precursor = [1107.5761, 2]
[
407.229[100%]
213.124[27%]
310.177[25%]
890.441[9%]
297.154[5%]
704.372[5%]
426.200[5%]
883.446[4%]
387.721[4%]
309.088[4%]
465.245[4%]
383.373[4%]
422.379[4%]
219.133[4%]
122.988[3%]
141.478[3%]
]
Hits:
1. DLLTNFTLPQEAPQAPAPPPP - 60%
Measured neutral mass: 2213.138 Da
Peak identities: 213.124 y2, 310.177 y3, 407.229 y4, 704.372 b6, 297.154 internal-APQ, 426.200 internal-PQEA, 465.245 internal-PQAPA

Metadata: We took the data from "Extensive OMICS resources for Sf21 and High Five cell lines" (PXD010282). Organisms in this study: Spodoptera frugiperda and Trichoplusia ni. Conditions of this sample: strain: High Five; material: cells; extract: tryptic peptides, high pH reversed-phase prefractionated; method: MaxQuant Andromeda peak list, HCD FTMS. Proteolysis: trypsin. Fragments with a clear isotope pattern were recalculated as singly charged ions.